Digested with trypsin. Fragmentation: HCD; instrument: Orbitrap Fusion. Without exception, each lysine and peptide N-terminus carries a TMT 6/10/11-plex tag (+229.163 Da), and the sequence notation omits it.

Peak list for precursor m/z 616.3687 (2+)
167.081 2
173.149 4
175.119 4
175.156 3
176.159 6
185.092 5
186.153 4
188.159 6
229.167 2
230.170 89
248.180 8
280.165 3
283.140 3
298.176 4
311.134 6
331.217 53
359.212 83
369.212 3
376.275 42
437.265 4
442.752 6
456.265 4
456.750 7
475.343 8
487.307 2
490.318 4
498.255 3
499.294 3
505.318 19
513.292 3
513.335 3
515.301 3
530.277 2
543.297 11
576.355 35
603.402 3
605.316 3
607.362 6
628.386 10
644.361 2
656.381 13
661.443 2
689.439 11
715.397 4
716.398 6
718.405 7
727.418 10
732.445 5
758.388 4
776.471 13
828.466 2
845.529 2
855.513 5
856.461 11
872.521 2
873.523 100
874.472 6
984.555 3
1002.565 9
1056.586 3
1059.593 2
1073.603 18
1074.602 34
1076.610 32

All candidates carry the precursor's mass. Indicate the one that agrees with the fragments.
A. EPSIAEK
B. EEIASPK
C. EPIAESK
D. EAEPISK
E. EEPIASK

Choose A, EPSIAEK.

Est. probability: 0.99
Peaks accounted for: 167.08 [int. PS-H2O] | 185.09 [int. PS] | 230.17 [cleaved tag] | 280.17 [int. PSI-H2O] | 298.18 [int. PSI] | 331.22 [a1] | 359.21 [b1] | 369.21 [int. PSIA] | 376.28 [y1] | 437.27 [y6(2+)] | 456.27 [b2] | 487.31 [y2-H2O] | 498.26 [int. PSIAE] | 505.32 [y2] | 515.30 [a3] | 543.30 [b3] | 576.36 [y3] | 607.36 [prec-H2O(2+)] | 628.39 [a4] | 656.38 [b4] | 689.44 [y4] | 727.42 [b5] | 776.47 [y5] | 828.47 [a6] | 855.51 [y6-H2O] | 856.46 [b6] | 873.52 [y6]